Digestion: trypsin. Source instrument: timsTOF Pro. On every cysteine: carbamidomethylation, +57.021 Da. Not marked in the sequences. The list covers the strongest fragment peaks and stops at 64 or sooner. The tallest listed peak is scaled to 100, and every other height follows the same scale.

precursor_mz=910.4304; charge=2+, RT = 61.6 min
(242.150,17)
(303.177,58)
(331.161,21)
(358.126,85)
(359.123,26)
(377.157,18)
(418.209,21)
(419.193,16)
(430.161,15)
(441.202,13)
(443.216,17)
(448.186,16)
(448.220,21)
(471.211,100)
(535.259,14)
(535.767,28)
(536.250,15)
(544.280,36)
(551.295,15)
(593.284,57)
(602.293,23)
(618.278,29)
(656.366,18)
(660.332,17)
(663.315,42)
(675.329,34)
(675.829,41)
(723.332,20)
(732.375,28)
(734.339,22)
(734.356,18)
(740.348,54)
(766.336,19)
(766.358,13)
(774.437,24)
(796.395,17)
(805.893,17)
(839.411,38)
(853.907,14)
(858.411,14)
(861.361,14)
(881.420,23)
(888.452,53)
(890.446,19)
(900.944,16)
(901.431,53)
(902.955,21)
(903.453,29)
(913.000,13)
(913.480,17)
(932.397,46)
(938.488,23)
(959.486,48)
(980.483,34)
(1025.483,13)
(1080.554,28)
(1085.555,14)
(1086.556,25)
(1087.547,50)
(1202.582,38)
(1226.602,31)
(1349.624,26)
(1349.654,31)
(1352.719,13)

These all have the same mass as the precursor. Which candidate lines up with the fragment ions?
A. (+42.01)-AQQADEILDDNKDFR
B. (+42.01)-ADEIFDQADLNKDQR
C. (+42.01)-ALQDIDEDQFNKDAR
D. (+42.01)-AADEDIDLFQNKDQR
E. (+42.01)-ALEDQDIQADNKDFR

B
b and y ions matched: 2 for A, 17 for B, 2 for C, 4 for D and 4 for E.

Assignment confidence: 99%
Peaks accounted for: 471.211 -> b4+; 358.126 -> b3+; 303.177 -> y2+; 593.284 -> y10-NH3++; 888.452 -> y7+; 901.431 -> p-H2O++; 1087.547 -> y9+; 959.486 -> y8+; 932.397 -> b8+; 675.829 -> y11++ iso1; 1202.582 -> y10+; 544.280 -> y9++; 675.329 -> y11++; 1349.654 -> y11+; 618.278 -> b5+; 535.767 -> y9-NH3++; 418.209 -> y3+; 660.332 -> y5+; 443.216 -> a4+; 796.395 -> y13++; 430.161 -> internal-DQAD; 853.907 -> y14++; 861.361 -> b7+